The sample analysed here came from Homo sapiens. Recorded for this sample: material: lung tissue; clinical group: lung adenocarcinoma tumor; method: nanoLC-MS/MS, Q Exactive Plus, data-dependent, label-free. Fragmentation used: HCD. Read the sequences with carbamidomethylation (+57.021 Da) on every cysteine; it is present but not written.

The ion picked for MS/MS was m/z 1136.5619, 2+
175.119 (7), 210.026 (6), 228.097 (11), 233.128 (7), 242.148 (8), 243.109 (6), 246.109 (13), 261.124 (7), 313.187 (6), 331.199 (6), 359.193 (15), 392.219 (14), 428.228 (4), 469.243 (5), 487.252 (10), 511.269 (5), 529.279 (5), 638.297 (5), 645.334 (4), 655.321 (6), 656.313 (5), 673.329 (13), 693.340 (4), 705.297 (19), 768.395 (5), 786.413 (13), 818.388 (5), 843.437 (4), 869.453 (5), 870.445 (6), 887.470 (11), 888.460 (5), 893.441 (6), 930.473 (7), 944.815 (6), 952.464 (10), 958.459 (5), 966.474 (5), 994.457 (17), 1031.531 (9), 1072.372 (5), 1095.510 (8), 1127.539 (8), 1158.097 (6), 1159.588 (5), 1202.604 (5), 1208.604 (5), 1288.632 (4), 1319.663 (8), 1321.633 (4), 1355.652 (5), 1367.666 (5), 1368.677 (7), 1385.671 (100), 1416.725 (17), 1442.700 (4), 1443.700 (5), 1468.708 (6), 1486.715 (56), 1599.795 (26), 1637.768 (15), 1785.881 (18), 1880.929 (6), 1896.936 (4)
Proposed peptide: SSALQWLTPEQTSGKEHPYL [almost certain, 99%]
Modifications: none
Precursor error: -3.5 ppm
Order not fixed by the main ion series: S1-A3, K15-E16, P18-L20
Assigned peaks: 392.219 = y3, 529.279 = y4, 843.437 = y7, 930.473 = y8, 1031.531 = y9, 1159.588 = y10, 1288.632 = y11, 1385.671 = y12, 693.340 = y12^2, 1599.795 = y14, 1785.881 = y15, 893.441 = y15^2, 246.109 = b3, 359.193 = b4, 487.252 = b5, 673.329 = b6, 786.413 = b7, 887.470 = b8, 1486.715 = b14, 1880.929 = b17, 511.269 = y4-18, 1367.666 = y12-18, 1896.936 = y16-17, 228.097 = b3-18, 469.243 = b5-18, 655.321 = b6-18, 656.313 = b6-17, 768.395 = b7-18, 869.453 = b8-18, 870.445 = b8-17, 1468.708 = b14-18, 331.199 = a4, 645.334 = a6, 1127.539 = precursor-18^2, 233.128 = internal PY-28, 242.148 = internal LQ, 261.124 = internal PY, 313.187 = internal ALQ, 428.228 = internal LQW, 1368.677 = y12-18 13C